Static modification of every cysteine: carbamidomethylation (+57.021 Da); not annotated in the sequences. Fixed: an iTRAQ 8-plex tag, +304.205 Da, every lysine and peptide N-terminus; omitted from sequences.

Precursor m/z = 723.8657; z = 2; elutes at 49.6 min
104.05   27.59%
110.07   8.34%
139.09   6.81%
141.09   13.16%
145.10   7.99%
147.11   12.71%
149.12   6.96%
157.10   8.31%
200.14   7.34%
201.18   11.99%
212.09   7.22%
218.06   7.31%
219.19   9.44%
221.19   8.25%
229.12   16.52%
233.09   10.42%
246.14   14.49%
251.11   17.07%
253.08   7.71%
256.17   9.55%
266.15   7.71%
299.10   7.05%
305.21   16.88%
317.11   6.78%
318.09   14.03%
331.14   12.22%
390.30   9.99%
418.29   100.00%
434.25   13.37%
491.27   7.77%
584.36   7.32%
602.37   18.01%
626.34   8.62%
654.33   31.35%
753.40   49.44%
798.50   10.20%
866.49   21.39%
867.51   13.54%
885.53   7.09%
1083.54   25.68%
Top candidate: EGYVICGIMT 99%
PTMs: only the fixed ones
Formula: C56[13C]7H103N14[15N]O19S2
Monoisotopic mass: 1445.7201 Da
Mass error: -2.3 ppm
Source protein: Putative vitelline membrane outer layer protein 1-like isoform X2 (C7M84_019194, A0A423SFH7)
Position in protein: 139-148
Observed mass: 1445.717 Da
Termini: one end was not made by the enzyme
Order taken from the database: C6-G7, M9-T10
Assigned peaks: 251.11 y2 | 434.25 b1 | 491.27 b2 | 654.33 b3 | 753.40 b4 | 866.49 b5 | 1083.54 b7 | 233.09 y2-H2O | 626.34 a3 | 331.14 int(ICG) | 104.05 imm M

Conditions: The sample derives from Penaeus vannamei. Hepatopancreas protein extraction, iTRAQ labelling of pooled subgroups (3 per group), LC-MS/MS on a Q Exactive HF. Conditions of this sample: material: hepatopancreas; treatment: white spot syndrome virus infection; time: 12 h post infection. Protein cleavage by trypsin. Spectrometer: Q Exactive HF.